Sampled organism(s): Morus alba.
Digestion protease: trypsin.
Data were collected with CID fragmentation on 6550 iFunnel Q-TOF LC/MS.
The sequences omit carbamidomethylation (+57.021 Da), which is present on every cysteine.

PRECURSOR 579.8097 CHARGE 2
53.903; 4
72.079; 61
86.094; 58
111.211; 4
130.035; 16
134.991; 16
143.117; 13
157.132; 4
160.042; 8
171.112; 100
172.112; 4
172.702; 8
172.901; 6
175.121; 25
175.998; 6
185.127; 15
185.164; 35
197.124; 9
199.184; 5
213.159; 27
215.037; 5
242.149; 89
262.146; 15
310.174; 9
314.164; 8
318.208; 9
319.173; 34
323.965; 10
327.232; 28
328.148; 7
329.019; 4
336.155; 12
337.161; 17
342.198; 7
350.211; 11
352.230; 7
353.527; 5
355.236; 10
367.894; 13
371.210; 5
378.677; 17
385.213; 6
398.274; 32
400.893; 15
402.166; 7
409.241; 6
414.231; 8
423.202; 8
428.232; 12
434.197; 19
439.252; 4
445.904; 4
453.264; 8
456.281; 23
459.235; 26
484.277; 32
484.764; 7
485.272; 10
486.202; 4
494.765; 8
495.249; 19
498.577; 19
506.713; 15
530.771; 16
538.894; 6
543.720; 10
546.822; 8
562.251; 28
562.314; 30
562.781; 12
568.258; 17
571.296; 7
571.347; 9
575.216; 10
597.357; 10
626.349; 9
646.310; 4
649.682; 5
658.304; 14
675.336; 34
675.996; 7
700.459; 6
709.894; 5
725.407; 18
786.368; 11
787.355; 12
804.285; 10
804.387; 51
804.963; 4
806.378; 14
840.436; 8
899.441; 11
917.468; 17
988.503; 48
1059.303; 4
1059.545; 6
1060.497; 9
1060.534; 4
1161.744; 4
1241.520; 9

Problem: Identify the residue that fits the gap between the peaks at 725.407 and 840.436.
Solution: They sit 115.029 apart, and that matches aspartate (D) (residue mass 115.027).

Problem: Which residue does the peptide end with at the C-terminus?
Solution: Arginine, symbol R.

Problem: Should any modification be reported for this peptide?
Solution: No, none to report.

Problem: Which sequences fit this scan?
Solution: VAAIELQDGSR
Posterior probability: 99%
Next best: none

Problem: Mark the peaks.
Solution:
72.079  V immonium
86.094  L/I immonium
143.117  a2
157.132  internal AI-CO
171.112  b2
175.121  y1
185.127  internal AI
242.149  b3
262.146  y2
319.173  y3
355.236  b4
434.197  y4
456.281  a5
459.235  y8^2
484.277  b5
494.765  y9^2
562.251  y5
571.296  parent-NH3^2
597.357  b6
658.304  y6-NH3
675.336  y6
725.407  b7
786.368  y7-H2O
787.355  y7-NH3
804.387  y7
840.436  b8
899.441  y8-H2O
917.468  y8
988.503  y9
1059.545  y10

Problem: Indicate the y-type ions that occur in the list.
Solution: y1, y2, y3, y4, y5, y6, y7, y8, y9 and y10.

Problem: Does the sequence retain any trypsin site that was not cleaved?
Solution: None were missed.

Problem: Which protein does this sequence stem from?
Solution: monodehydroascorbate reductase (NADH) (L484_024220, W9QH91, Morus notabilis), residues 286 to 296.